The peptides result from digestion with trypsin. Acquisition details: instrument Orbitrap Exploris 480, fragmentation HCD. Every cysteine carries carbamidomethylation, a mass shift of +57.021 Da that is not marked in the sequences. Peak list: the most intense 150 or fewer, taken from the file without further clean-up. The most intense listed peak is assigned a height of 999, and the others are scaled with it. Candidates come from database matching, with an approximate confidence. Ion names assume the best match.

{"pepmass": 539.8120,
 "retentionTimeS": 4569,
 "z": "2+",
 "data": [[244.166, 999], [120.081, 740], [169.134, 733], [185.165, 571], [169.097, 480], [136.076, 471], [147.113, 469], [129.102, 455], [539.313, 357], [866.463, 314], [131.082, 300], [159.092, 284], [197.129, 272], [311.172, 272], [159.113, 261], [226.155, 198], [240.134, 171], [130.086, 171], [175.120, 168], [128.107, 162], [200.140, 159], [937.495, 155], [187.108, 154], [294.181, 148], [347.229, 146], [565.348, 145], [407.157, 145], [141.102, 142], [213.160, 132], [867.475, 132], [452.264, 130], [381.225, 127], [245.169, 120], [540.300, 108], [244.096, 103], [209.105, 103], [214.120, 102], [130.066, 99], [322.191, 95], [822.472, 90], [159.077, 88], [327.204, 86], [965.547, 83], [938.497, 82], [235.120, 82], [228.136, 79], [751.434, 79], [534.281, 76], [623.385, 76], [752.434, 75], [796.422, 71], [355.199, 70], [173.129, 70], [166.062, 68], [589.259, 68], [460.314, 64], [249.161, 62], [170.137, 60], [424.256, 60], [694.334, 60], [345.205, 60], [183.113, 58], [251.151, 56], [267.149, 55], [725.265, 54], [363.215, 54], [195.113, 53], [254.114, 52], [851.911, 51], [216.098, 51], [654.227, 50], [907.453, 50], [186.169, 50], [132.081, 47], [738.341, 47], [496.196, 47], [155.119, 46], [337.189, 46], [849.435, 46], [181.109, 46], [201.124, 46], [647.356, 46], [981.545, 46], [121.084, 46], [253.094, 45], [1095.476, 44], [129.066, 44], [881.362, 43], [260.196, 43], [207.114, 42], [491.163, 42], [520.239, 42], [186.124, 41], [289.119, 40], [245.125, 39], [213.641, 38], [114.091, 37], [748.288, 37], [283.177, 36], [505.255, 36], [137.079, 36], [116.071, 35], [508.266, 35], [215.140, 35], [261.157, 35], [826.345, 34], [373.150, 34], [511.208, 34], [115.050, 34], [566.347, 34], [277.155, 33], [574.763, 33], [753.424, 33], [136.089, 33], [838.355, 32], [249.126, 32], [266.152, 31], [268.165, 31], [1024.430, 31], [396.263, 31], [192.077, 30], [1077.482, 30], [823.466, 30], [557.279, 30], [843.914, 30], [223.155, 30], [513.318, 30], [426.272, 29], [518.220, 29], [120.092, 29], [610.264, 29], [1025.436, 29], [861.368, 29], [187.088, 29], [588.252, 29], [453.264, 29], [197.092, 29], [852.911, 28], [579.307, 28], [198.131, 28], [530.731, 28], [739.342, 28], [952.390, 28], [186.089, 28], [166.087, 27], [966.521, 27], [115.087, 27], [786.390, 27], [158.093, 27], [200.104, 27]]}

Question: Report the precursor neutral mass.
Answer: 1077.609 Da [(m/z − 1.00728) × 2].

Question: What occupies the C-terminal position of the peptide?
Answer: Lysine (K).

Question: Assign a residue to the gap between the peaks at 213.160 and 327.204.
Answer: The residue matching the gap of 114.044 is asparagine (N), residue mass 114.043.

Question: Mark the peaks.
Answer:
147.113 y1
260.196 y2
347.229 y3
460.314 y4
866.463 y7
213.160 b2
327.204 b3
129.102 y1-H2O
130.086 y1-NH3
849.435 y7-NH3
185.165 a2
407.157 internal NEY
520.239 internal NEYL
136.076 immonium Y
137.079 immonium Y+i
186.169 a2+i

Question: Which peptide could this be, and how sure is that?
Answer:
1) LVNEYLSIK (very strong)

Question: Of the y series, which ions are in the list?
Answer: y1, y2, y3, y4 and y7.

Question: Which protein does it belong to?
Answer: Replication factor C4 (733023, Q1HPL1), residues 264 to 272.

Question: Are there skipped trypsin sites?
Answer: No.

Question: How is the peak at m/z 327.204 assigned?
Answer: The peak at m/z 327.204 is the ion b3, which here means the first 3 residues (LVN), charge 1+.